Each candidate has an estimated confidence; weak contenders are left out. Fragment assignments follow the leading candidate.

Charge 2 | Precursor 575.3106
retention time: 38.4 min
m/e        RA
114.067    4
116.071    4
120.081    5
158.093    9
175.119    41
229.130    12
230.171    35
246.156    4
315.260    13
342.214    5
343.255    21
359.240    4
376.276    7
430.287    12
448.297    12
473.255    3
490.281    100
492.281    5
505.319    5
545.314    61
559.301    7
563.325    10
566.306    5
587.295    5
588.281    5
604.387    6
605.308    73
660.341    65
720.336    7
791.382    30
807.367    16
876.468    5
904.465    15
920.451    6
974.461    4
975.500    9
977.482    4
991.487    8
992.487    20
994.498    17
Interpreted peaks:
y(1): 175.12
y(2): 246.16
y(3): 359.24
y(4): 490.28
y(5): 605.31
y(6): 720.34
y(7): 807.37
b(1): 343.26
b(2): 430.29
b(3): 545.31
b(4): 660.34
b(5): 791.38
b(6): 904.47
b(7): 975.50
y(1)-NH3: 158.09
y(2)-NH3: 229.13
y(3)-NH3: 342.21
y(4)-NH3: 473.26
y(5)-NH3: 588.28
a(1): 315.26
a(6): 876.47
precursor-H2O++: 566.31
whole tag: 230.17
Top candidate: (tmt)-LSN(deam)N(deam)MLAR, probability 0.99
Matched intensity: 81%
Bond coverage: 7 of 7
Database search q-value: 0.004
Taxon: Mus musculus
Measured neutral mass: 1148.607 Da
Order not fixed by the main ion series: none

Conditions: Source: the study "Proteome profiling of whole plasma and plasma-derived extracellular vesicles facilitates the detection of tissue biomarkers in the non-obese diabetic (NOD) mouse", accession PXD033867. Sample: Mus musculus. Sample conditions: strain: NOD; fraction: HiRIEF fraction 02. enzyme=trypsin. Measured on Q Exactive HF (HCD).